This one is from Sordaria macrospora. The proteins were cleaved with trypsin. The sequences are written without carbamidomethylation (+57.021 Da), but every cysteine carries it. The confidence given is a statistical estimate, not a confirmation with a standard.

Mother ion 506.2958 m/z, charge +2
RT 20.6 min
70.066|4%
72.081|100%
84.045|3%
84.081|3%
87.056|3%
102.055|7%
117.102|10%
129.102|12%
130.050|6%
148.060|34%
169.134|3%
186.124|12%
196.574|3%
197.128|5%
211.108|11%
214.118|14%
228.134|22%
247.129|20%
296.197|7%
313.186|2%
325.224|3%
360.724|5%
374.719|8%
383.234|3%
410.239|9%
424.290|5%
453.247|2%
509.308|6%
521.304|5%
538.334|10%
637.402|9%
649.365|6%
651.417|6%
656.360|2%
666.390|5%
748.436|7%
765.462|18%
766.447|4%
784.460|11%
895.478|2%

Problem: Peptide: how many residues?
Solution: Peptide length = 9 residues.

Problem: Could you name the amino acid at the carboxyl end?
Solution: Glutamate, E.

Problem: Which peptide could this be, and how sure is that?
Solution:
  VQKPVVNVE	secure, 99%

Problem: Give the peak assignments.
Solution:
ion	m/z
y1	148.060
y2	247.129
y6	656.360
y7	784.460
b2	228.134
b6	651.417
b7	765.462
b7^2	383.234
y1-H2O	130.050
y7-H2O	766.447
b2-NH3	211.108
b7-NH3	748.436
b7-NH3^2	374.719
internal-PV-CO	169.134
internal-VN-CO	186.124
internal-PV	197.128
internal-VN	214.118
internal-PVV	296.197
internal-VVN	313.186
internal-KPV	325.224
internal-PVVN	410.239
internal-KPVV	424.290
internal-PVVNV	509.308
Imm-P	70.066
Imm-V	72.081
Imm-E-H2O	84.045
Imm-K-NH3	84.081
Imm-N	87.056
Imm-E	102.055

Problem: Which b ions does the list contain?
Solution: b2, b6 and b7.

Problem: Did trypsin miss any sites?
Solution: None were missed.